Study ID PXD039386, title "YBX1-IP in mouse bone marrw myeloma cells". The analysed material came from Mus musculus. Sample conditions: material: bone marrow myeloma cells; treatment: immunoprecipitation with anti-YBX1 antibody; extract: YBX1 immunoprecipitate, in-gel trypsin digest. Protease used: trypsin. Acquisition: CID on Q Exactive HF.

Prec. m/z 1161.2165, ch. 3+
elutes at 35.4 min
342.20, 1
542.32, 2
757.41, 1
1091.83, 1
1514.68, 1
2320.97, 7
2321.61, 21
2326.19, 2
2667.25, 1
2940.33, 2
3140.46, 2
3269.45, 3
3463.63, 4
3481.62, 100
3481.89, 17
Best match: LVELSGGTGGDEEEEWLYGGPWDVHVHSDLAK
How sure: 60%
Not ruled out: none close
Fragment assignments:
342.20, 1 (b3)
542.32, 2 (b5)
757.41, 1 (b8)
1091.83, 1 (unassigned)
1514.68, 1 (unassigned)
2320.97, 7 (unassigned)
2321.61, 21 (unassigned)
2326.19, 2 (unassigned)
2667.25, 1 (unassigned)
2940.33, 2 (y27)
3140.46, 2 (y29)
3269.45, 3 (y30)
3463.63, 4 (unassigned)
3481.62, 100 (parent)
3481.89, 17 (unassigned)